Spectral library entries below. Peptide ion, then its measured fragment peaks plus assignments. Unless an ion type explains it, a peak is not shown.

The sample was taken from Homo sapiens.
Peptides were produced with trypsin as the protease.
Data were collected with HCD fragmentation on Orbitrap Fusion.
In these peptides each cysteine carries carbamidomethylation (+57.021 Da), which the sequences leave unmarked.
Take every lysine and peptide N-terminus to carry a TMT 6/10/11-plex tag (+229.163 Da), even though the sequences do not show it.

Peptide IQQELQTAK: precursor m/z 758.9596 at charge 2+
102.055 113 E immonium
230.170 999 tag ion
315.260 127 a1
343.254 241 b1
376.275 820 y1
447.314 231 y2
471.313 142 b2
530.352 144 y3-H2O
548.361 118 y3
676.420 125 y4
728.415 112 b4
749.950 146 prec-H2O^2
750.453 242 prec-NH3^2
789.503 143 y5
969.551 123 b6
1046.600 103 y7
1157.631 265 y8-NH3
1174.659 178 y8
Match confidence: confident

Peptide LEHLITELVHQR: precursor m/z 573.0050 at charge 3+
110.071 205 H immonium
175.119 116 y1
230.170 333 tag ion
303.178 82 y2
305.181 671 b3^2
343.254 81 b1
361.723 307 b4^2
418.266 112 b5^2
440.237 208 y3
459.784 72 b6-H2O^2
472.296 322 b2
524.306 77 b7-H2O^2
533.310 140 b7^2
539.303 181 y4
581.361 80 a3
609.356 883 b3
652.389 195 y5
722.443 266 b4
781.424 243 y6
882.479 999 y7
995.562 383 y8
Match confidence: confident

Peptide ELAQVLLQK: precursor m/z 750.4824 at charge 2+
101.071 107 Q immonium
230.170 999 tag ion
331.218 123 a1
359.212 342 b1
376.276 683 y1
472.297 300 b2
504.334 318 y2
543.336 261 b3
617.420 278 y3
671.392 421 b4
730.500 346 y4
741.482 111 prec-H2O^2
741.975 189 prec-NH3^2
742.474 207 prec-NH3^2 isotope
770.461 500 b5
829.573 218 y5
883.545 404 b6
957.631 167 y6
996.630 217 b7
1028.669 246 y7
1141.755 177 y8
Match confidence: confident

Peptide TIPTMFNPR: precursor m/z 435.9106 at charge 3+
104.053 137 M immonium
112.087 16 R-NH3 immonium
120.081 196 F immonium
158.092 27 y1-NH3
175.119 112 y1
230.170 91 tag ion
254.161 16 y2-H2O
255.145 235 y2-NH3
262.118 41 int(FN)
272.172 232 y2
303.223 61 a1
331.218 424 b1
369.188 83 y3-NH3
386.214 185 y3
416.307 155 a2
426.291 65 b2-H2O
444.302 999 b2
516.257 15 y4-NH3
533.283 616 y4
541.356 20 b3
614.408 50 a4
624.392 162 b4-H2O
642.403 220 b4
664.324 317 y5
745.449 22 a5
747.363 36 y6-H2O
755.433 27 b5-H2O
765.372 145 y6
773.441 37 b5
844.414 36 y7-H2O
Match confidence: confident